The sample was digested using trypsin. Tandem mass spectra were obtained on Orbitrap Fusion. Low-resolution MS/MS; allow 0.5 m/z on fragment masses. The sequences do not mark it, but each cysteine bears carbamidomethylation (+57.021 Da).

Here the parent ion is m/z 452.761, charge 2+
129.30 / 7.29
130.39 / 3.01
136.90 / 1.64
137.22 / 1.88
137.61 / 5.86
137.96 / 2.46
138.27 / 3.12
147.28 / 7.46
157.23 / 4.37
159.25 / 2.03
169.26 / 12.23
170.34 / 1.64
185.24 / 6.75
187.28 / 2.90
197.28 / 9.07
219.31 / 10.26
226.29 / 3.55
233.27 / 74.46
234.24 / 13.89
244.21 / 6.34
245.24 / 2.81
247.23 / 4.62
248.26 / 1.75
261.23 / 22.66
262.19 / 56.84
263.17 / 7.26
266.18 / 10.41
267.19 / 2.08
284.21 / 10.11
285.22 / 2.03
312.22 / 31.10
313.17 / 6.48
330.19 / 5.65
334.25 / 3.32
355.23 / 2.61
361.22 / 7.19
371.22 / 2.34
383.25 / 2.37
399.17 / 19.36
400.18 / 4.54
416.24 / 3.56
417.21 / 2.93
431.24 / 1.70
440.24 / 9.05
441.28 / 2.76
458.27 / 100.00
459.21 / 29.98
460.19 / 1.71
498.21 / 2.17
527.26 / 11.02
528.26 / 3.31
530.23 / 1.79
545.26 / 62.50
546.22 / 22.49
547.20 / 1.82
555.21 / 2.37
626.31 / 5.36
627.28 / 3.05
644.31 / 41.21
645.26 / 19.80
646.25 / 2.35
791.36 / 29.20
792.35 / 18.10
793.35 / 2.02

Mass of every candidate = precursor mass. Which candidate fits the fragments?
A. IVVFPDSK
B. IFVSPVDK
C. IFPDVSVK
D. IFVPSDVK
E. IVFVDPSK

B, peptide IFVSPVDK.

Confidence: 0.99
Fragment annotation:
mz,ion
147.28,y1
233.27,a2
261.23,b2
262.19,y2
361.22,y3
440.24,y4-18
458.27,y4
459.21,y4 M+1
545.26,y5
546.22,y5 M+1
644.31,y6
645.26,y6 M+1
791.36,y7
792.35,y7 M+1